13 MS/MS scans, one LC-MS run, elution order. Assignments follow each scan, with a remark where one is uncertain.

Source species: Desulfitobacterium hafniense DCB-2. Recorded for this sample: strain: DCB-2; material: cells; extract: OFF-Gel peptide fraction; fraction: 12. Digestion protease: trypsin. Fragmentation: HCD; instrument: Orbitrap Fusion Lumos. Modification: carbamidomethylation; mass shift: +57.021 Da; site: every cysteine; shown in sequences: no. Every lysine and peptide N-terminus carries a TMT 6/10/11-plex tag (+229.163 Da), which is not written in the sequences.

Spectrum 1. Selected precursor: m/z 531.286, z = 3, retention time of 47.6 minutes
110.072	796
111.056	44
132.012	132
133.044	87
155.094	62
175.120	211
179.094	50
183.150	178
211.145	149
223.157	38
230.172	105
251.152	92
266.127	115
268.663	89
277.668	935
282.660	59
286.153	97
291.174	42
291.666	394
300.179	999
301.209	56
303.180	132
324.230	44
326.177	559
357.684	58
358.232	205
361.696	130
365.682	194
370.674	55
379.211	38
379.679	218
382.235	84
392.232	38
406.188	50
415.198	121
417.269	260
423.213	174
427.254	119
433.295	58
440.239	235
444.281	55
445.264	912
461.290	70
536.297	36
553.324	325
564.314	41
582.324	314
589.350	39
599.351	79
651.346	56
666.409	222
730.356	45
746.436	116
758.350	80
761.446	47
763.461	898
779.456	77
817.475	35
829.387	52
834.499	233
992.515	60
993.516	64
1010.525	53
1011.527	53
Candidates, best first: {"AGSH[Oxidation]CAPLLHQR": "about even"}
Identified fragments:
110.072	796	imm(H)
111.056	44	unassigned
132.012	132	unassigned
133.044	87	imm(C(cam))
155.094	62	unassigned
175.120	211	y1
179.094	50	unassigned
183.150	178	internal PL-CO
211.145	149	internal PL
223.157	38	internal LH-CO
230.172	105	cleaved tag
251.152	92	internal LH
266.127	115	internal HQ
268.663	89	unassigned
277.668	935	unassigned
282.660	59	unassigned
286.153	97	y2-NH3
291.174	42	unassigned
291.666	394	unassigned
300.179	999	unassigned
301.209	56	b1
303.180	132	y2
324.230	44	internal PLL
326.177	559	unassigned
357.684	58	unassigned
358.232	205	b2
361.696	130	unassigned
365.682	194	unassigned
370.674	55	b5-H2O^2+
379.211	38	internal LHQ
379.679	218	b5^2+
382.235	84	y6^2+
392.232	38	unassigned
406.188	50	b6-H2O^2+
415.198	121	b6^2+
417.269	260	a3
423.213	174	y3-NH3
427.254	119	b3-H2O
433.295	58	unassigned
440.239	235	y3
444.281	55	unassigned
445.264	912	b3
461.290	70	internal PLLH
536.297	36	y4-NH3
553.324	325	y4
564.314	41	unassigned
582.324	314	unassigned
589.350	39	internal PLLHQ
599.351	79	unassigned
651.346	56	unassigned
666.409	222	y5
730.356	45	a5
746.436	116	y6-NH3
758.350	80	b5
761.446	47	unassigned
763.461	898	y6
779.456	77	unassigned
817.475	35	y7-NH3
829.387	52	b6
834.499	233	y7
992.515	60	unassigned
993.516	64	unassigned
1010.525	53	unassigned
1011.527	53	unassigned

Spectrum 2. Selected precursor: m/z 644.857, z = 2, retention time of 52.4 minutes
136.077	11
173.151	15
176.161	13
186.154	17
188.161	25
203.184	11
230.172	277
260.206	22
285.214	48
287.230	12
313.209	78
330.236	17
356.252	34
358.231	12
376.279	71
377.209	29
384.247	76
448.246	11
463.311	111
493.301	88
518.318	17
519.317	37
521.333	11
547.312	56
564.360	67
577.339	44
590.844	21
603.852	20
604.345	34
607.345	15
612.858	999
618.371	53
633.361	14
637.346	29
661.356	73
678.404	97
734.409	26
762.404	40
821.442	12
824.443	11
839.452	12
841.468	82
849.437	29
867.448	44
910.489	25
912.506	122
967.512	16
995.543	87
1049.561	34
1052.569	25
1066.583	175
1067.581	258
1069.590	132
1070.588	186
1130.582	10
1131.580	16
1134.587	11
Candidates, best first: {"M[Oxidation]AYNTSK": "almost certain"}
PTMs: oxidation on M1
Calculated mass: 1287.6899 Da
Termini: one end was not made by the enzyme
Identified fragments:
136.077	11	imm(Y)
173.151	15	unassigned
176.161	13	unassigned
186.154	17	unassigned
188.161	25	unassigned
203.184	11	unassigned
230.172	277	cleaved tag
260.206	22	unassigned
285.214	48	unassigned
287.230	12	unassigned
313.209	78	unassigned
330.236	17	unassigned
356.252	34	unassigned
358.231	12	unassigned
376.279	71	y1
377.209	29	b1
384.247	76	b2-CH4SO
448.246	11	b2
463.311	111	y2
493.301	88	unassigned
518.318	17	unassigned
519.317	37	unassigned
521.333	11	unassigned
547.312	56	b3-CH4SO
564.360	67	y3
577.339	44	unassigned
590.844	21	unassigned
603.852	20	unassigned
604.345	34	unassigned
607.345	15	unassigned
612.858	999	precursor-CH4SO^2+
618.371	53	unassigned
633.361	14	unassigned
637.346	29	unassigned
661.356	73	b4-CH4SO
678.404	97	y4
734.409	26	unassigned
762.404	40	b5-CH4SO
821.442	12	unassigned
824.443	11	y5-NH3
839.452	12	unassigned
841.468	82	y5
849.437	29	b6-CH4SO
867.448	44	unassigned
910.489	25	unassigned
912.506	122	y6
967.512	16	unassigned
995.543	87	unassigned
1049.561	34	unassigned
1052.569	25	unassigned
1066.583	175	unassigned
1067.581	258	unassigned
1069.590	132	unassigned
1070.588	186	unassigned
1130.582	10	unassigned
1131.580	16	unassigned
1134.587	11	unassigned

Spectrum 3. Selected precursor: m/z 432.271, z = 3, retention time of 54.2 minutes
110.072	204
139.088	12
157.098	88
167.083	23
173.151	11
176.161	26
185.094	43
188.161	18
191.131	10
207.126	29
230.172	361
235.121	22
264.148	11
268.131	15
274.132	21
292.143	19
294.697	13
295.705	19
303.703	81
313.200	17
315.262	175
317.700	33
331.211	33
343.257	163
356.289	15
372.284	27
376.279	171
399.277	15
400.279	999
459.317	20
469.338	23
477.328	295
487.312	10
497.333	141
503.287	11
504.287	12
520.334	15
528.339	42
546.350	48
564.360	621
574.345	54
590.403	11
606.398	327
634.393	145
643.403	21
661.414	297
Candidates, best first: {"IGPHPSTK": "almost certain"}
PTMs: only the fixed ones
Calculated mass: 1293.7811 Da
Termini: one end was not made by the enzyme
Identified fragments:
110.072	204	imm(H)
139.088	12	unassigned
157.098	88	internal PS-CO
167.083	23	internal PS-H2O
173.151	11	unassigned
176.161	26	unassigned
185.094	43	internal PS
188.161	18	unassigned
191.131	10	unassigned
207.126	29	internal PH-CO
230.172	361	cleaved tag
235.121	22	internal PH
264.148	11	unassigned
268.131	15	unassigned
274.132	21	unassigned
292.143	19	internal GPH
294.697	13	unassigned
295.705	19	unassigned
303.703	81	unassigned
313.200	17	unassigned
315.262	175	a1
317.700	33	b4^2+
331.211	33	y4^2+
343.257	163	b1
356.289	15	unassigned
372.284	27	a2
376.279	171	y1
399.277	15	unassigned
400.279	999	b2
459.317	20	y2-H2O
469.338	23	a3
477.328	295	y2
487.312	10	unassigned
497.333	141	b3
503.287	11	unassigned
504.287	12	unassigned
520.334	15	unassigned
528.339	42	unassigned
546.350	48	y3-H2O
564.360	621	y3
574.345	54	unassigned
590.403	11	unassigned
606.398	327	a4
634.393	145	b4
643.403	21	y4-H2O
661.414	297	y4

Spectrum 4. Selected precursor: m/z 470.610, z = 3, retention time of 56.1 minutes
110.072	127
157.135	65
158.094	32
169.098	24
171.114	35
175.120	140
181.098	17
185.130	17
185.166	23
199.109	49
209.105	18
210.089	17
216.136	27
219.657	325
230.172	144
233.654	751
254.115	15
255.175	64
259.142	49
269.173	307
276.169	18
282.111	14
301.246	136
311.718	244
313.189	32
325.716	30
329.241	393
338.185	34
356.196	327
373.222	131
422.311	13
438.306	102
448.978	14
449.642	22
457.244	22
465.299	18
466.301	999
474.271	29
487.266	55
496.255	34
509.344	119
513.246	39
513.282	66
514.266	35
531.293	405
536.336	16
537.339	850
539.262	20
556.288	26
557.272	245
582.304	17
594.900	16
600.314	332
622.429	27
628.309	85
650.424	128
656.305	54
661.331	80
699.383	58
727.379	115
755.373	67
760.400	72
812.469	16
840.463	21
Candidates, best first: not identified

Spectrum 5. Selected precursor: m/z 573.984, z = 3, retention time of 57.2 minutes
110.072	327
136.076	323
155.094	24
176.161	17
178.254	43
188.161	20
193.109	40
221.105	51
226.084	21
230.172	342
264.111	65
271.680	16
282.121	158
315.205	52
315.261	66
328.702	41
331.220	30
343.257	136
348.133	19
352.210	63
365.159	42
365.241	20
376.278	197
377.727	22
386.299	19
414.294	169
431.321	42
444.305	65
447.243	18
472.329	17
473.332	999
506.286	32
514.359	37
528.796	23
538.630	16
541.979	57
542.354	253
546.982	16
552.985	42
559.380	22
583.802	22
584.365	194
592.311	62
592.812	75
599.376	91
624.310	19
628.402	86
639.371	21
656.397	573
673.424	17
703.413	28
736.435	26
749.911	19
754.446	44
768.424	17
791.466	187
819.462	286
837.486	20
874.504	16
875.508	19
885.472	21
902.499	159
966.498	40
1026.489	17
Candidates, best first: {"LAQNYM[Oxidation]H[Oxidation]QPK": "more likely than not"}
Identified fragments:
110.072	327	imm(H)
136.076	323	imm(Y)
155.094	24	unassigned
176.161	17	unassigned
178.254	43	unassigned
188.161	20	unassigned
193.109	40	unassigned
221.105	51	unassigned
226.084	21	unassigned
230.172	342	cleaved tag
264.111	65	unassigned
271.680	16	unassigned
282.121	158	internal H[Oxidation]Q
315.205	52	unassigned
315.261	66	a1
328.702	41	unassigned
331.220	30	unassigned
343.257	136	b1
348.133	19	unassigned
352.210	63	unassigned
365.159	42	unassigned
365.241	20	unassigned
376.278	197	y1
377.727	22	y4^2+
386.299	19	a2
414.294	169	b2
431.321	42	unassigned
444.305	65	unassigned
447.243	18	unassigned
472.329	17	unassigned
473.332	999	y2
506.286	32	unassigned
514.359	37	a3
528.796	23	unassigned
538.630	16	unassigned
541.979	57	unassigned
542.354	253	b3
546.982	16	unassigned
552.985	42	unassigned
559.380	22	unassigned
583.802	22	unassigned
584.365	194	y3-NH3
592.311	62	unassigned
592.812	75	unassigned
599.376	91	unassigned
624.310	19	b8^2+
628.402	86	a4
639.371	21	b4-NH3
656.397	573	b4
673.424	17	unassigned
703.413	28	unassigned
736.435	26	y4-H2O
749.911	19	unassigned
754.446	44	y4
768.424	17	unassigned
791.466	187	a5
819.462	286	b5
837.486	20	y5-CH4SO
874.504	16	unassigned
875.508	19	unassigned
885.472	21	unassigned
902.499	159	b6-CH4SO
966.498	40	b6
1026.489	17	unassigned

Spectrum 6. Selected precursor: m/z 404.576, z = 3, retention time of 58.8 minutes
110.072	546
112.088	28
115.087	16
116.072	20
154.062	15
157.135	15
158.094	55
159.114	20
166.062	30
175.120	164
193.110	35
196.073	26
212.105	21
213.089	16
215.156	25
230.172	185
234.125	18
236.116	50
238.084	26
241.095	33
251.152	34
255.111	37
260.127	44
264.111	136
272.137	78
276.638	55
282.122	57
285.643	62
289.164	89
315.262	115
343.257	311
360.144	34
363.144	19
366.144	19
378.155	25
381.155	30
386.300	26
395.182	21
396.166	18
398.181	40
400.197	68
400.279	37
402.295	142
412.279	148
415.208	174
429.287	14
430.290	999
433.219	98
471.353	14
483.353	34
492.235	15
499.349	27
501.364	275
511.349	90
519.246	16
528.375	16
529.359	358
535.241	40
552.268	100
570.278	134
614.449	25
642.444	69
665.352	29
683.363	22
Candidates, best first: {"LSVIH[Oxidation]QNR": "more likely than not"}
Identified fragments:
110.072	546	imm(H)
112.088	28	imm(R-NH3)
115.087	16	unassigned
116.072	20	unassigned
154.062	15	unassigned
157.135	15	unassigned
158.094	55	y1-NH3
159.114	20	unassigned
166.062	30	unassigned
175.120	164	y1
193.110	35	unassigned
196.073	26	unassigned
212.105	21	unassigned
213.089	16	unassigned
215.156	25	unassigned
230.172	185	cleaved tag
234.125	18	unassigned
236.116	50	unassigned
238.084	26	unassigned
241.095	33	unassigned
251.152	34	unassigned
255.111	37	unassigned
260.127	44	unassigned
264.111	136	unassigned
272.137	78	y2-NH3
276.638	55	unassigned
282.122	57	internal H[Oxidation]Q
285.643	62	y4^2+
289.164	89	y2
315.262	115	a1
343.257	311	b1
360.144	34	unassigned
363.144	19	unassigned
366.144	19	unassigned
378.155	25	unassigned
381.155	30	unassigned
386.300	26	unassigned
395.182	21	unassigned
396.166	18	internal H[Oxidation]QN
398.181	40	unassigned
400.197	68	y3-NH3
400.279	37	unassigned
402.295	142	a2
412.279	148	b2-H2O
415.208	174	unassigned
429.287	14	unassigned
430.290	999	b2
433.219	98	unassigned
471.353	14	unassigned
483.353	34	unassigned
492.235	15	unassigned
499.349	27	unassigned
501.364	275	a3
511.349	90	b3-H2O
519.246	16	unassigned
528.375	16	unassigned
529.359	358	b3
535.241	40	unassigned
552.268	100	y4-H2O
570.278	134	y4
614.449	25	a4
642.444	69	b4
665.352	29	unassigned
683.363	22	y5

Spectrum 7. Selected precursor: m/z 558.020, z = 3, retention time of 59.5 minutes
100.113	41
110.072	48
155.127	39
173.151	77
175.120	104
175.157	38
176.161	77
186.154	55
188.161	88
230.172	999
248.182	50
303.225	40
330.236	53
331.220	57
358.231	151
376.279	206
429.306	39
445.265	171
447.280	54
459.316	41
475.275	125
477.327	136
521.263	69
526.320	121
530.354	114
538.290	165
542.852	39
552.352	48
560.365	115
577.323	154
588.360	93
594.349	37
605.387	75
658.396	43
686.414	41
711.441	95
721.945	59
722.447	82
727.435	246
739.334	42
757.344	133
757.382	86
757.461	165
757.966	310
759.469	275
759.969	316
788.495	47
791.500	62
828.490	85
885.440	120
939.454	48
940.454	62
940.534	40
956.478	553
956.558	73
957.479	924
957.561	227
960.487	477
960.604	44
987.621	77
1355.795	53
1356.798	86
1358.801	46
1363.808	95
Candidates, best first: {"TGSIKP[Oxidation]HTK": "less likely", "TGSIKPH[Oxidation]TK": "less likely"}
Localization is not certain.
Identified fragments for the first candidate:
100.113	41	unassigned
110.072	48	imm(H)
155.127	39	unassigned
173.151	77	unassigned
175.120	104	unassigned
175.157	38	unassigned
176.161	77	unassigned
186.154	55	unassigned
188.161	88	unassigned
230.172	999	cleaved tag
248.182	50	unassigned
303.225	40	a1
330.236	53	unassigned
331.220	57	b1
358.231	151	unassigned
376.279	206	y1
429.306	39	unassigned
445.265	171	unassigned
447.280	54	a3
459.316	41	y2-H2O
475.275	125	b3
477.327	136	y2
521.263	69	unassigned
526.320	121	unassigned
530.354	114	unassigned
538.290	165	unassigned
542.852	39	y5^2+
552.352	48	unassigned
560.365	115	a4
577.323	154	unassigned
588.360	93	b4
594.349	37	unassigned
605.387	75	unassigned
658.396	43	unassigned
686.414	41	unassigned
711.441	95	unassigned
721.945	59	unassigned
722.447	82	unassigned
727.435	246	y4
739.334	42	unassigned
757.344	133	unassigned
757.382	86	unassigned
757.461	165	unassigned
757.966	310	unassigned
759.469	275	unassigned
759.969	316	unassigned
788.495	47	unassigned
791.500	62	unassigned
828.490	85	unassigned
885.440	120	unassigned
939.454	48	unassigned
940.454	62	unassigned
940.534	40	unassigned
956.478	553	unassigned
956.558	73	unassigned
957.479	924	unassigned
957.561	227	unassigned
960.487	477	unassigned
960.604	44	unassigned
987.621	77	unassigned
1355.795	53	unassigned
1356.798	86	unassigned
1358.801	46	unassigned
1363.808	95	unassigned

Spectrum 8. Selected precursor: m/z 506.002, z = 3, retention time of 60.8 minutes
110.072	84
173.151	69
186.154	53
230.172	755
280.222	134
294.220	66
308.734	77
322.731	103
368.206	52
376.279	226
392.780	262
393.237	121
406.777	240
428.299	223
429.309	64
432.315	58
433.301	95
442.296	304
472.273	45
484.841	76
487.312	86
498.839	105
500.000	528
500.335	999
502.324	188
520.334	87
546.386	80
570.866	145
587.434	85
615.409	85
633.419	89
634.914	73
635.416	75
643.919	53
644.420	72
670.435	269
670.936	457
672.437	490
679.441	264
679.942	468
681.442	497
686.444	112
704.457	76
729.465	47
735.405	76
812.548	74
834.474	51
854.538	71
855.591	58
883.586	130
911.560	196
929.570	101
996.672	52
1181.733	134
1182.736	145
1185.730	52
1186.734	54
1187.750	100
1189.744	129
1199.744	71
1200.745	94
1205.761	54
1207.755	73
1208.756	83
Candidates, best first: no peptide assigned

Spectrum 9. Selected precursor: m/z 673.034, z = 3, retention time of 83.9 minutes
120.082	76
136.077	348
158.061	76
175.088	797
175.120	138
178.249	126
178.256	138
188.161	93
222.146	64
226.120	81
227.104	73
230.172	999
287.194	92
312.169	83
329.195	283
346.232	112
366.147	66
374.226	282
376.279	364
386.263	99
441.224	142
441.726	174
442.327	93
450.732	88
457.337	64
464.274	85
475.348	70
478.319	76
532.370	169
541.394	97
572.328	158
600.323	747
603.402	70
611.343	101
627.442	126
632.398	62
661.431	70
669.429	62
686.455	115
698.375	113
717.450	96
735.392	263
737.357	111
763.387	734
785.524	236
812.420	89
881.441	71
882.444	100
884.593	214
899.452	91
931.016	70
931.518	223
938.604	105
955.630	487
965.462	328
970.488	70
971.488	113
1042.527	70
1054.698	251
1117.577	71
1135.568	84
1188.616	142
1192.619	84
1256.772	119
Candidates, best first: {"SFFSNSAAASTGGAGVK": "highly likely"}
PTMs: only the fixed ones
Calculated mass: 2016.0682 Da
Termini: one end was not made by the enzyme
Identified fragments:
120.082	76	imm(F)
136.077	348	unassigned
158.061	76	unassigned
175.088	797	unassigned
175.120	138	unassigned
178.249	126	unassigned
178.256	138	unassigned
188.161	93	unassigned
222.146	64	unassigned
226.120	81	unassigned
227.104	73	unassigned
230.172	999	cleaved tag
287.194	92	unassigned
312.169	83	unassigned
329.195	283	unassigned
346.232	112	unassigned
366.147	66	unassigned
374.226	282	unassigned
376.279	364	y1
386.263	99	unassigned
441.224	142	unassigned
441.726	174	unassigned
442.327	93	unassigned
450.732	88	unassigned
457.337	64	y2-H2O
464.274	85	b2
475.348	70	y2
478.319	76	unassigned
532.370	169	y3
541.394	97	unassigned
572.328	158	unassigned
600.323	747	unassigned
603.402	70	y4
611.343	101	b3
627.442	126	unassigned
632.398	62	unassigned
661.431	70	unassigned
669.429	62	unassigned
686.455	115	unassigned
698.375	113	b4
717.450	96	y6
735.392	263	unassigned
737.357	111	unassigned
763.387	734	unassigned
785.524	236	unassigned
812.420	89	b5
881.441	71	b6-H2O
882.444	100	unassigned
884.593	214	unassigned
899.452	91	b6
931.016	70	unassigned
931.518	223	unassigned
938.604	105	unassigned
955.630	487	unassigned
965.462	328	unassigned
970.488	70	b7
971.488	113	unassigned
1042.527	70	unassigned
1054.698	251	unassigned
1117.577	71	unassigned
1135.568	84	unassigned
1188.616	142	unassigned
1192.619	84	unassigned
1256.772	119	unassigned

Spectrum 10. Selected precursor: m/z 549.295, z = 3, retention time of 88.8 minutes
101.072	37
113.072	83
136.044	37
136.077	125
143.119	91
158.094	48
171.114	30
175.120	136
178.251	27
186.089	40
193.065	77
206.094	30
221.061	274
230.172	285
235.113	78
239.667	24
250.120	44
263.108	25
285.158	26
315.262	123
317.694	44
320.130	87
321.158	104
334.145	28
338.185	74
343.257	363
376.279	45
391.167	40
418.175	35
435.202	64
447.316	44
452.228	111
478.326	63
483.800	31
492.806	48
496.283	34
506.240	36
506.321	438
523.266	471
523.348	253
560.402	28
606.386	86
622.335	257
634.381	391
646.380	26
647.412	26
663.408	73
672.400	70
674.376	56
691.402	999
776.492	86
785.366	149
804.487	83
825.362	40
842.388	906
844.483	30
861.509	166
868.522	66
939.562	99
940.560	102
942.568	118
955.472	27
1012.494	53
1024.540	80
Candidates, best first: {"LYQGIGM[Dioxidation]VANYR": "highly likely"}
PTMs: dioxidation on M7
Calculated mass: 1644.8497 Da
Identified fragments:
101.072	37	imm(Q)
113.072	83	unassigned
136.044	37	unassigned
136.077	125	imm(Y)
143.119	91	internal GI-CO
158.094	48	y1-NH3
171.114	30	internal GI
175.120	136	y1
178.251	27	unassigned
186.089	40	internal QG
193.065	77	internal GM[Dioxidation]-CO
206.094	30	unassigned
221.061	274	internal GM[Dioxidation]
230.172	285	cleaved tag
235.113	78	internal M[Dioxidation]V-CO
239.667	24	unassigned
250.120	44	unassigned
263.108	25	internal M[Dioxidation]V
285.158	26	internal VAN
315.262	123	a1
317.694	44	unassigned
320.130	87	internal GM[Dioxidation]V
321.158	104	y2-NH3
334.145	28	internal IGM[Dioxidation]
338.185	74	y2
343.257	363	b1
376.279	45	unassigned
391.167	40	internal GIGM[Dioxidation]
418.175	35	unassigned
435.202	64	y3-NH3
447.316	44	unassigned
452.228	111	y3
478.326	63	a2
483.800	31	unassigned
492.806	48	unassigned
496.283	34	unassigned
506.240	36	y4-NH3
506.321	438	b2
523.266	471	y4
523.348	253	unassigned
560.402	28	unassigned
606.386	86	a3
622.335	257	y5
634.381	391	b3
646.380	26	unassigned
647.412	26	unassigned
663.408	73	a4
672.400	70	unassigned
674.376	56	b4-NH3
691.402	999	b4
776.492	86	a5
785.366	149	y6
804.487	83	b5
825.362	40	y7-NH3
842.388	906	y7
844.483	30	b6-NH3
861.509	166	b6
868.522	66	unassigned
939.562	99	unassigned
940.560	102	unassigned
942.568	118	unassigned
955.472	27	y8
1012.494	53	y9
1024.540	80	b7

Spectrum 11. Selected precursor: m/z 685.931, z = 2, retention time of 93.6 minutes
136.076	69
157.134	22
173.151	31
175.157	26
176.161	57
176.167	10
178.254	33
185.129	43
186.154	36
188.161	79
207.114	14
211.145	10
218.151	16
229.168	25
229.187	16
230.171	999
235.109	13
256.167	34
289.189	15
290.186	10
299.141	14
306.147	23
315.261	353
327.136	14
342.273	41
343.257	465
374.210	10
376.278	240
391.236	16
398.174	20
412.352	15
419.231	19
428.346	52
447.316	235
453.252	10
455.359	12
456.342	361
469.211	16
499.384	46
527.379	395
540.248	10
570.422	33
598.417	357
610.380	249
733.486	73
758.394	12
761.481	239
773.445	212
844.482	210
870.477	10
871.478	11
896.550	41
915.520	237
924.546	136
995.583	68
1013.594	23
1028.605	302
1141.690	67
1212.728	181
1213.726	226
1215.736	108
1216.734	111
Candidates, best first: {"ILAAYYAK": "almost certain"}
PTMs: only the fixed ones
Calculated mass: 1369.8375 Da
Termini: one end was not made by the enzyme
Identified fragments:
136.076	69	imm(Y)
157.134	22	internal LA-CO
173.151	31	unassigned
175.157	26	unassigned
176.161	57	unassigned
176.167	10	unassigned
178.254	33	unassigned
185.129	43	internal LA
186.154	36	unassigned
188.161	79	unassigned
207.114	14	internal AY-CO
211.145	10	unassigned
218.151	16	unassigned
229.168	25	unassigned
229.187	16	unassigned
230.171	999	cleaved tag
235.109	13	internal AY
256.167	34	internal LAA
289.189	15	unassigned
290.186	10	unassigned
299.141	14	internal YY-CO
306.147	23	internal AAY
315.261	353	a1
327.136	14	internal YY
342.273	41	unassigned
343.257	465	b1
374.210	10	unassigned
376.278	240	y1
391.236	16	unassigned
398.174	20	internal AYY
412.352	15	unassigned
419.231	19	internal LAAY
428.346	52	a2
447.316	235	y2
453.252	10	unassigned
455.359	12	unassigned
456.342	361	b2
469.211	16	internal AAYY
499.384	46	a3
527.379	395	b3
540.248	10	unassigned
570.422	33	a4
598.417	357	b4
610.380	249	y3
733.486	73	a5
758.394	12	unassigned
761.481	239	b5
773.445	212	y4
844.482	210	y5
870.477	10	unassigned
871.478	11	unassigned
896.550	41	a6
915.520	237	y6
924.546	136	b6
995.583	68	b7
1013.594	23	unassigned
1028.605	302	y7
1141.690	67	unassigned
1212.728	181	unassigned
1213.726	226	unassigned
1215.736	108	unassigned
1216.734	111	unassigned

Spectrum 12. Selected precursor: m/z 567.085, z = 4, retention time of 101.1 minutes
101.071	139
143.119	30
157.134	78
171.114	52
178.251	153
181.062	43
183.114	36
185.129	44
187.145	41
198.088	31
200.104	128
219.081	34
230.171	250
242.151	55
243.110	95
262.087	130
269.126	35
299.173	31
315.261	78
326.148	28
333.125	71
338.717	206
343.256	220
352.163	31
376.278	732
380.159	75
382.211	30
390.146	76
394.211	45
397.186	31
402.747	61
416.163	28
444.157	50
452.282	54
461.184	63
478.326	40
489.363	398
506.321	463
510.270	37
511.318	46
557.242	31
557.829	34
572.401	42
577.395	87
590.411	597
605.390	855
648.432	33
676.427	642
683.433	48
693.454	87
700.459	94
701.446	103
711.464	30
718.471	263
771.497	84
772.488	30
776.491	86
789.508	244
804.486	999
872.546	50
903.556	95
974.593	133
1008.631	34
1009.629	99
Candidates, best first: {"IYVAQVALGANM[Oxidation]AQTIK": "almost certain"}
PTMs: oxidation on M12
Calculated mass: 2264.2968 Da
Termini: one end was not made by the enzyme
Identified fragments:
101.071	139	imm(Q)
143.119	30	internal VA-CO
157.134	78	internal AL-CO
171.114	52	internal VA
178.251	153	unassigned
181.062	43	unassigned
183.114	36	unassigned
185.129	44	internal AL
187.145	41	unassigned
198.088	31	unassigned
200.104	128	internal AQ
219.081	34	internal M[Oxidation]A
230.171	250	cleaved tag
242.151	55	internal ALG
243.110	95	internal GAN
262.087	130	internal NM[Oxidation]
269.126	35	unassigned
299.173	31	internal VAQ
315.261	78	a1
326.148	28	unassigned
333.125	71	internal ANM[Oxidation]
338.717	206	unassigned
343.256	220	b1
352.163	31	unassigned
376.278	732	y1
380.159	75	unassigned
382.211	30	unassigned
390.146	76	internal GANM[Oxidation]
394.211	45	unassigned
397.186	31	unassigned
402.747	61	unassigned
416.163	28	unassigned
444.157	50	unassigned
452.282	54	unassigned
461.184	63	internal NM[Oxidation]AQ
478.326	40	a2
489.363	398	y2
506.321	463	b2
510.270	37	unassigned
511.318	46	unassigned
557.242	31	unassigned
557.829	34	unassigned
572.401	42	y3-H2O
577.395	87	a3
590.411	597	y3
605.390	855	b3
648.432	33	a4
676.427	642	b4
683.433	48	unassigned
693.454	87	unassigned
700.459	94	y4-H2O
701.446	103	y4-NH3
711.464	30	unassigned
718.471	263	y4
771.497	84	y5-H2O
772.488	30	y5-NH3
776.491	86	a5
789.508	244	y5
804.486	999	b5
872.546	50	y6-CH4SO
903.556	95	b6
974.593	133	b7
1008.631	34	unassigned
1009.629	99	unassigned

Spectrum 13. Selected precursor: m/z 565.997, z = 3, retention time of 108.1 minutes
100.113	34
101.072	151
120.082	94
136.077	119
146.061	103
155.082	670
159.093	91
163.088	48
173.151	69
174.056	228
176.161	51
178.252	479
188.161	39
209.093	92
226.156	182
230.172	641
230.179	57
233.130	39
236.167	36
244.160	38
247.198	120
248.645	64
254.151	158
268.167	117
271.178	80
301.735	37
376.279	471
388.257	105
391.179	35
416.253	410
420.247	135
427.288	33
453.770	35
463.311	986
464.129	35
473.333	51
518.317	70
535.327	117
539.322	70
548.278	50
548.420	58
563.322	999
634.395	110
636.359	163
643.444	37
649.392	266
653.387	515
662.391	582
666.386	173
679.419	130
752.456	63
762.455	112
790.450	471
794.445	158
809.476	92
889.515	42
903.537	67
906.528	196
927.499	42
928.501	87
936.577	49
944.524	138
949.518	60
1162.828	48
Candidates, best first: {"WFVQPGVW[Trp->Kynurenin]SK": "highly likely"}
PTMs: oxidation to kynurenine on W8
Calculated mass: 1694.9550 Da
Identified fragments:
100.113	34	unassigned
101.072	151	imm(Q)
120.082	94	imm(F)
136.077	119	unassigned
146.061	103	unassigned
155.082	670	internal PG
159.093	91	imm(W)
163.088	48	unassigned
173.151	69	unassigned
174.056	228	unassigned
176.161	51	unassigned
178.252	479	unassigned
188.161	39	unassigned
209.093	92	unassigned
226.156	182	unassigned
230.172	641	cleaved tag
230.179	57	unassigned
233.130	39	unassigned
236.167	36	unassigned
244.160	38	unassigned
247.198	120	unassigned
248.645	64	unassigned
254.151	158	internal PGV
268.167	117	unassigned
271.178	80	unassigned
301.735	37	unassigned
376.279	471	y1
388.257	105	a1
391.179	35	unassigned
416.253	410	b1
420.247	135	unassigned
427.288	33	unassigned
453.770	35	y6^2+
463.311	986	y2
464.129	35	unassigned
473.333	51	unassigned
518.317	70	unassigned
535.327	117	a2
539.322	70	unassigned
548.278	50	unassigned
548.420	58	unassigned
563.322	999	b2
634.395	110	a3
636.359	163	y3-NH3
643.444	37	unassigned
649.392	266	unassigned
653.387	515	y3
662.391	582	b3
666.386	173	unassigned
679.419	130	unassigned
752.456	63	y4
762.455	112	a4
790.450	471	b4
794.445	158	unassigned
809.476	92	y5
889.515	42	unassigned
903.537	67	unassigned
906.528	196	y6
927.499	42	b6-NH3
928.501	87	unassigned
936.577	49	unassigned
944.524	138	b6
949.518	60	unassigned
1162.828	48	unassigned